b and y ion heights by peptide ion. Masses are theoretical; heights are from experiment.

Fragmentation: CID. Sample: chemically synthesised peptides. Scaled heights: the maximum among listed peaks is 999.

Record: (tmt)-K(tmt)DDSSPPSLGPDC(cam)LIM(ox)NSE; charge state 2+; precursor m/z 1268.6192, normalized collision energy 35
496.171 <22> "y(4)"
587.428 <109> "b(1)"
609.255 <22> "y(5)"
693.387 <43> "b(9)++"
702.455 <434> "b(2)"
721.898 <22> "b(10)++"
770.425 <22> "b(11)++"
817.482 <999> "b(3)"
827.938 <152> "b(12)++"
882.370 <87> "y(7)"
904.514 <195> "b(4)"
907.953 <195> "b(13)++"
964.495 <543> "b(14)++"
991.546 <977> "b(5)"
1021.037 <739> "b(15)++"
1088.599 <130> "b(6)"
1094.449 <348> "y(9)"
1151.471 <630> "y(10)"
1185.652 <65> "b(7)"
1195.093 <282> "b(18)++"
1272.684 <87> "b(8)"
1351.587 <43> "y(12)"
1385.768 <739> "b(9)"
1442.789 <369> "b(10)"
1448.640 <87> "y(13)"
1545.692 <825> "y(14)"
1632.724 <65> "y(15)"
1654.869 <369> "b(12)"
1719.756 <130> "y(16)"
1814.900 <22> "b(13)"
1834.783 <43> "y(17)"
1927.984 <65> "b(14)"

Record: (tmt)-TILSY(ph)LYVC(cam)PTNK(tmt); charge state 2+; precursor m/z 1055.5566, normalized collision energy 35
331.218 <50> "b(1)"
376.276 <440> "y(1)"
444.302 <200> "b(2)"
474.263 <50> "y(6)++"
490.319 <70> "y(2)"
555.794 <20> "y(7)++"
557.386 <230> "b(3)"
591.366 <40> "y(3)"
612.336 <40> "y(8)++"
644.418 <150> "b(4)"
688.419 <719> "y(4)"
733.851 <70> "y(9)++"
833.909 <140> "y(11)++"
848.450 <999> "y(5)"
887.448 <210> "b(5)"
890.451 <210> "y(12)++"
947.518 <410> "y(6)"
1000.532 <789> "b(6)"
1110.582 <490> "y(7)"
1163.595 <420> "b(7)"
1223.666 <270> "y(8)"
1262.663 <689> "b(8)"
1422.694 <190> "b(9)"
1466.695 <90> "y(9)"
1519.747 <80> "b(10)"
1553.727 <230> "y(10)"
1620.795 <60> "b(11)"
1666.811 <190> "y(11)"
1734.838 <160> "b(12)"
1779.895 <100> "y(12)"

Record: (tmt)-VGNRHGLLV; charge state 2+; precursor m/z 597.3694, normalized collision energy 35
231.170 <30> "y(2)"
328.706 <30> "b(4)++"
329.239 <90> "b(1)"
386.260 <30> "b(2)"
397.235 <50> "b(5)++"
425.746 <100> "b(6)++"
482.288 <470> "b(7)++"
500.303 <40> "b(3)"
538.830 <999> "b(8)++"
656.404 <130> "b(4)"
694.436 <20> "y(6)"
793.463 <10> "b(5)"
808.479 <30> "y(7)"
865.500 <220> "y(8)"
963.569 <20> "b(7)"

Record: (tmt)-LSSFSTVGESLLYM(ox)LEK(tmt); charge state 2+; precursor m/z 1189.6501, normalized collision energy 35
376.276 <125> "y(1)"
505.318 <125> "y(2)"
517.318 <62> "b(3)"
618.402 <62> "y(3)"
664.387 <125> "b(4)"
751.419 <125> "b(5)"
763.921 <62> "y(11)++"
852.466 <187> "b(6)"
928.501 <125> "y(5)"
951.535 <437> "b(7)"
1008.556 <125> "b(8)"
1041.585 <125> "y(6)"
1137.599 <250> "b(9)"
1154.669 <999> "y(7)"
1224.631 <187> "b(10)"
1241.701 <187> "y(8)"
1337.715 <125> "b(11)"
1427.765 <312> "y(10)"
1450.799 <250> "b(12)"
1526.834 <62> "y(11)"
1613.862 <125> "b(13)"
1714.913 <62> "y(13)"

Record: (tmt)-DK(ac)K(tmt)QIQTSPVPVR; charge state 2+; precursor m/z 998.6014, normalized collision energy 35
345.197 <20> "b(1)"
371.240 <40> "y(3)"
515.303 <10> "b(2)"
567.361 <40> "y(5)"
621.385 <30> "b(6)++"
654.393 <50> "y(6)"
671.908 <20> "b(7)++"
715.424 <60> "b(8)++"
741.454 <50> "y(11)++"
755.441 <120> "y(7)"
763.951 <20> "b(9)++"
813.485 <120> "b(10)++"
826.506 <999> "y(12)++"
872.561 <50> "b(3)"
883.500 <70> "y(8)"
911.546 <70> "b(12)++"
1000.619 <20> "b(4)"
1113.703 <40> "b(5)"
1124.642 <50> "y(10)"
1241.762 <50> "b(6)"
1342.809 <20> "b(7)"
1429.842 <30> "b(8)"
1481.900 <20> "y(11)"
1625.963 <40> "b(10)"
1652.006 <30> "y(12)"
1822.084 <40> "b(12)"

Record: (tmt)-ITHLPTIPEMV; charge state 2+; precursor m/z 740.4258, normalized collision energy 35
249.127 <60> "y(2)"
343.254 <20> "b(1)"
444.302 <20> "b(2)"
446.776 <30> "b(6)++"
475.222 <619> "y(4)"
503.318 <80> "b(7)++"
518.778 <100> "y(9)++"
551.845 <20> "b(8)++"
569.302 <10> "y(10)++"
581.361 <90> "b(3)"
588.306 <40> "y(5)"
616.366 <200> "b(9)++"
681.886 <400> "b(10)++"
689.354 <10> "y(6)"
694.445 <460> "b(4)"
786.407 <170> "y(7)"
892.545 <40> "b(6)"
899.491 <30> "y(8)"
1005.629 <999> "b(7)"
1137.597 <10> "y(10)"
1231.725 <10> "b(9)"

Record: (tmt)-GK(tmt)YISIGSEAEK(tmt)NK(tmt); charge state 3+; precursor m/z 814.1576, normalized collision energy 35
376.276 <363> "y(1)"
404.260 <136> "b(3)++"
424.292 <500> "y(3)++"
460.802 <227> "b(4)++"
488.813 <227> "y(4)++"
490.319 <409> "y(2)"
504.318 <409> "b(5)++"
524.332 <863> "y(5)++"
560.860 <182> "b(6)++"
588.853 <136> "y(6)++"
589.371 <363> "b(7)++"
632.887 <363> "b(8)++"
644.450 <363> "b(2)"
660.880 <409> "y(8)++"
697.408 <636> "b(9)++"
717.422 <318> "y(9)++"
732.927 <590> "b(10)++"
760.938 <363> "y(10)++"
797.448 <500> "b(11)++"
807.513 <91> "b(3)"
847.577 <409> "y(3)"
899.012 <363> "y(12)++"
920.597 <409> "b(4)"
976.077 <500> "b(12)++"
976.619 <636> "y(4)"
1007.629 <272> "b(5)"
1033.099 <999> "b(13)++"
1047.656 <318> "y(5)"
1077.641 <136> "y(13)++"
1120.713 <227> "b(6)"
1176.699 <91> "y(6)"
1177.734 <182> "b(7)"
1263.731 <91> "y(7)"
1264.767 <91> "b(8)"
1320.752 <318> "y(8)"
1393.809 <318> "b(9)"
1433.836 <45> "y(9)"
1464.846 <91> "b(10)"
1520.868 <136> "y(10)"
1593.889 <227> "b(11)"

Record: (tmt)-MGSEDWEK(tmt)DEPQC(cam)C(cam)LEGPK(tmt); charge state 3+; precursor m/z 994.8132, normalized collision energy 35
361.211 <30> "b(1)"
376.276 <70> "y(1)"
418.232 <10> "b(2)"
473.328 <90> "y(2)"
505.264 <20> "b(3)"
530.350 <240> "y(3)"
634.307 <50> "b(4)"
659.393 <100> "y(4)"
711.360 <70> "b(8)++"
749.334 <440> "b(5)"
768.874 <999> "b(9)++"
772.477 <60> "y(5)"
833.395 <420> "b(10)++"
881.922 <30> "b(11)++"
932.507 <100> "y(6)"
935.413 <30> "b(6)"
945.951 <110> "b(12)++"
959.992 <110> "y(12)++"
1024.513 <20> "y(13)++"
1025.966 <40> "b(13)++"
1064.456 <90> "b(7)"
1092.538 <110> "y(7)"
1105.981 <50> "b(14)++"
1117.553 <569> "y(14)++"
1162.524 <100> "b(15)++"
1175.066 <30> "y(15)++"
1220.596 <20> "y(8)"
1227.045 <370> "b(16)++"
1255.556 <90> "b(17)++"
1283.104 <10> "y(17)++"
1304.082 <20> "b(18)++"
1311.615 <80> "y(18)++"
1317.649 <260> "y(9)"
1421.714 <10> "b(8)"
1446.692 <200> "y(10)"
1536.740 <70> "b(9)"
1561.719 <30> "y(11)"
1665.783 <50> "b(10)"

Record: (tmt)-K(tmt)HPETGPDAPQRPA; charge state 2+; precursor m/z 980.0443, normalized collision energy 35
568.320 <90> "y(5)"
569.778 <20> "y(11)++"
587.428 <160> "b(1)"
639.357 <919> "y(6)"
660.869 <30> "b(8)++"
696.388 <80> "b(9)++"
724.487 <200> "b(2)"
808.943 <30> "b(11)++"
821.540 <10> "b(3)"
851.437 <10> "y(8)"
886.994 <150> "b(12)++"
908.458 <50> "y(9)"
935.520 <40> "b(13)++"
950.582 <120> "b(4)"
1009.506 <80> "y(10)"
1051.630 <20> "b(5)"
1108.651 <20> "b(6)"
1138.549 <10> "y(11)"
1235.601 <240> "y(12)"
1320.731 <999> "b(8)"
1372.660 <150> "y(13)"
1391.768 <100> "b(9)"
1616.880 <10> "b(11)"

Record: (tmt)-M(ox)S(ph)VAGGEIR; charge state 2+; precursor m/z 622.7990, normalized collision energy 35
175.119 <30> "y(1)"
288.203 <999> "y(2)"
377.206 <80> "b(1)"
417.246 <30> "y(3)"
474.267 <90> "y(4)"
531.289 <340> "y(5)"
544.204 <180> "b(2)"
602.326 <559> "y(6)"
643.272 <20> "b(3)"
701.394 <739> "y(7)"
714.310 <220> "b(4)"
771.331 <100> "b(5)"
828.352 <30> "b(6)"
868.392 <50> "y(8)"
957.395 <569> "b(7)"
1070.479 <140> "b(8)"

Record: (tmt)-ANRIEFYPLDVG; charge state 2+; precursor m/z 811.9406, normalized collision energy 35
480.777 <20> "b(6)++"
500.271 <30> "y(5)"
562.309 <50> "b(7)++"
571.351 <30> "b(3)"
610.835 <50> "b(8)++"
661.841 <30> "y(11)++"
663.335 <20> "y(6)"
667.377 <60> "b(9)++"
684.435 <10> "b(4)"
724.890 <999> "b(10)++"
774.425 <350> "b(11)++"
960.546 <30> "b(6)"
1123.610 <80> "b(7)"
1322.674 <10> "y(11)"
1448.774 <10> "b(10)"

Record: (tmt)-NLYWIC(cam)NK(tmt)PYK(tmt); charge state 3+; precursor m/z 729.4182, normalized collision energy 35
344.213 <250> "b(1)"
376.276 <340> "y(1)"
457.297 <220> "b(2)"
497.328 <210> "y(4)++"
539.339 <80> "y(2)"
554.350 <130> "y(5)++"
620.361 <380> "b(3)"
634.365 <529> "y(6)++"
636.392 <999> "y(3)"
690.907 <500> "y(7)++"
775.931 <909> "b(8)++"
783.947 <430> "y(8)++"
806.440 <270> "b(4)"
824.458 <20> "b(9)++"
865.479 <430> "y(9)++"
905.989 <190> "b(10)++"
919.524 <230> "b(5)"
922.021 <300> "y(10)++"
993.650 <80> "y(4)"
1079.555 <40> "b(6)"
1107.693 <50> "y(5)"
1193.598 <70> "b(7)"
1267.723 <60> "y(6)"
1380.807 <30> "y(7)"
1550.855 <20> "b(8)"

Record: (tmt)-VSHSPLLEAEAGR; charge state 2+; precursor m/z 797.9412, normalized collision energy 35
303.178 <210> "y(3)"
329.239 <350> "b(1)"
416.271 <230> "b(2)"
425.753 <100> "b(6)++"
432.220 <20> "y(4)"
478.264 <10> "y(9)++"
482.295 <70> "b(7)++"
503.257 <340> "y(5)"
546.816 <150> "b(8)++"
553.330 <280> "b(3)"
582.335 <150> "b(9)++"
590.309 <30> "y(11)++"
632.300 <110> "y(6)"
633.826 <50> "y(12)++"
640.362 <509> "b(4)"
646.856 <170> "b(10)++"
682.375 <80> "b(11)++"
710.885 <80> "b(12)++"
737.414 <50> "b(5)"
745.384 <130> "y(7)"
850.498 <130> "b(6)"
858.468 <50> "y(8)"
955.521 <999> "y(9)"
963.582 <190> "b(7)"
1042.553 <669> "y(10)"
1092.625 <380> "b(8)"
1163.662 <60> "b(9)"
1179.612 <330> "y(11)"
1266.644 <809> "y(12)"
1292.705 <230> "b(10)"
1363.742 <20> "b(11)"
1420.763 <110> "b(12)"